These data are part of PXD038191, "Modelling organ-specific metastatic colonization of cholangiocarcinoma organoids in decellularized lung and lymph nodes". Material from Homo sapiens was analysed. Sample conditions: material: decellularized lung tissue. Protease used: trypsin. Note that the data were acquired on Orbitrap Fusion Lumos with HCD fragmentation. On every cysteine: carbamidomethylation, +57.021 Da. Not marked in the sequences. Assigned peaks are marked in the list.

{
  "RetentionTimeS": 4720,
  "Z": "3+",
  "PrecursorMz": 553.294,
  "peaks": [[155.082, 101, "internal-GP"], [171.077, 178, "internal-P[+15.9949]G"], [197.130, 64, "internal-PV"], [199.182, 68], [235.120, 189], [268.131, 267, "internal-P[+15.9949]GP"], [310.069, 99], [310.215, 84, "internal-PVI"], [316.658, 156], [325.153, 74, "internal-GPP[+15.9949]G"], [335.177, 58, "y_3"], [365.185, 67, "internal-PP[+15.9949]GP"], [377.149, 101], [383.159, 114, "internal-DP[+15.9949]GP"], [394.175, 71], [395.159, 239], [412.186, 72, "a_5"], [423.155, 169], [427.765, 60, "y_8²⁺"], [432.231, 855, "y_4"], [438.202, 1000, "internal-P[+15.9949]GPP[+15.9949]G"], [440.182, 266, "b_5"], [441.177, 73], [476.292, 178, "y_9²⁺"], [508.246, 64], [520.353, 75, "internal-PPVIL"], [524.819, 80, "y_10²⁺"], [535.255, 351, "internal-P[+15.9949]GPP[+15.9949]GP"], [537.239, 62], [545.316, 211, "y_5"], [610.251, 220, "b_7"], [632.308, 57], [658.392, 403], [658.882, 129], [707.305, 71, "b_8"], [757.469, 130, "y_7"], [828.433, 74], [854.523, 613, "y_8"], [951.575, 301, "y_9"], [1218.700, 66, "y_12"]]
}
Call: GDP[+15.9949]GPP[+15.9949]GPPPVILPGMK (confidence 0.65)
Measured neutral mass: 1656.860 Da